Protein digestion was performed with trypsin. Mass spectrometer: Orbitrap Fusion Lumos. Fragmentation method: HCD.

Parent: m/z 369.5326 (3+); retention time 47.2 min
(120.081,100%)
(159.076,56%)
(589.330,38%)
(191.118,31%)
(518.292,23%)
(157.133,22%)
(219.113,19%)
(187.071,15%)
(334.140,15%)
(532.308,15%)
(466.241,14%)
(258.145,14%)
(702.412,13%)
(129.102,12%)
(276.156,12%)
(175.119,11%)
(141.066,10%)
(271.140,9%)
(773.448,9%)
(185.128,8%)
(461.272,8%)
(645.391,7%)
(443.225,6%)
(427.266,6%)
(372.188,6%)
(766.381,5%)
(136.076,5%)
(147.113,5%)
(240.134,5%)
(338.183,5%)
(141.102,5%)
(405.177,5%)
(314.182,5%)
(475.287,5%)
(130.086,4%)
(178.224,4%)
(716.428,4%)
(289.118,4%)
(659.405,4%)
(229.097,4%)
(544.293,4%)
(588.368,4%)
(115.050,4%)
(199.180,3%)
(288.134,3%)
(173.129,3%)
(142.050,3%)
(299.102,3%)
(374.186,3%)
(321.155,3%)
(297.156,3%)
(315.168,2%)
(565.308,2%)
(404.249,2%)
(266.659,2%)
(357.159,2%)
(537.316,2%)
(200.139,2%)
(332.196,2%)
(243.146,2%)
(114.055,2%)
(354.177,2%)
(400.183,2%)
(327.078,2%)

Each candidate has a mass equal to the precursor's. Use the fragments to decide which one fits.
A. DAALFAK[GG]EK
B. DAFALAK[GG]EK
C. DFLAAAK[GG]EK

B
b and y ions with a match: 5 for A, 9 for B and 4 for C.

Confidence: secure
Peak annotations: immonium F at 120.081; y1-H2O at 129.102; y1-NH3 at 130.086; y1 at 147.113; internal AL-CO at 157.133; a2 at 159.076; internal AL at 185.128; b2 at 187.071; internal AF-CO at 191.118; internal AF at 219.113; y2-H2O at 258.145; y2 at 276.156; internal AK[GG] at 314.182; internal FAL at 332.196; b3 at 334.140; internal K[GG]E-H2O at 354.177; internal K[GG]E at 372.188; b4 at 405.177; internal LAK[GG] at 427.266; internal AK[GG]E at 443.225; y3 at 518.292; y4 at 589.330; y5 at 702.412; y6 at 773.448